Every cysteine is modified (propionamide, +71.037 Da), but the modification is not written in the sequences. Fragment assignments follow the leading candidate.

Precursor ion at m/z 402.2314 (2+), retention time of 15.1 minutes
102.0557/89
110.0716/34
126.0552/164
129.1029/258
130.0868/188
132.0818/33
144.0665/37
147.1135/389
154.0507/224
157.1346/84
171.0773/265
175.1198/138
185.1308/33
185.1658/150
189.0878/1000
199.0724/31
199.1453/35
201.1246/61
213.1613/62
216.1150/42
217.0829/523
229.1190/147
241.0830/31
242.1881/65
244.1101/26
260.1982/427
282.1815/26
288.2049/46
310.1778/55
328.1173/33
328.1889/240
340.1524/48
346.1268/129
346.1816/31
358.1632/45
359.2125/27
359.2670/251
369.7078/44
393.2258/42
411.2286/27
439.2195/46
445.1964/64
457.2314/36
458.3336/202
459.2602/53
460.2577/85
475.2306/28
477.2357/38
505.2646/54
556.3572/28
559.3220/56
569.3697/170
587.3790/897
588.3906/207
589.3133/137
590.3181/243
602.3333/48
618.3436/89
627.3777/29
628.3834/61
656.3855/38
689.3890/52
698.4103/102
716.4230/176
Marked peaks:
m/z 189.0878: a2
m/z 587.3790: y5
m/z 217.0829: b2
m/z 260.1982: y2
m/z 147.1135: y1
m/z 129.1029: y1-H2O
m/z 359.2670: y3
m/z 328.1889: internal EVV
m/z 458.3336: y4
m/z 130.0868: y1-NH3
m/z 716.4230: y6
m/z 569.3697: y5-H2O
m/z 185.1658: internal VL-CO
m/z 229.1190: internal EV
m/z 346.1268: b3
m/z 698.4103: y6-H2O
m/z 102.0557: imm E
m/z 242.1881: y2-H2O
m/z 445.1964: b4
m/z 213.1613: internal VL
m/z 201.1246: internal EV-CO
m/z 310.1778: internal EVV-H2O
m/z 340.1524: internal EEV-H2O
m/z 358.1632: internal EEV
m/z 393.2258: prec-H2O²⁺
m/z 457.2314: internal EEVV
m/z 199.1453: internal VV
m/z 328.1173: b3-H2O
m/z 199.0724: b2-H2O
Assignment: SEEVVLK, very strong, 99%
Mods: none
Calculated mass: 802.4436 Da
Mass error: +5.7 ppm
Cleavages seen: 6 of 6
Protein match: Serine/threonine protein kinase (SAMN02745219_01084, A0A1M6E0S9)
Position in protein: 672-678
Neutral mass: 802.448 Da

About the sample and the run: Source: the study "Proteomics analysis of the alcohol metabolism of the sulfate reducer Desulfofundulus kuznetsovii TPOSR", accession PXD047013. Material from Desulfofundulus sp. TPOSR was analysed. Recorded for this sample: strain: TPOSR (DSM 110707); genome: GCF_011393055.1; material: cells; treatment: lactate (20 mM) as electron donor; time: mid-exponential phase. Proteins were proteolysed with trypsin. Measured on Orbitrap Exploris 480 (HCD).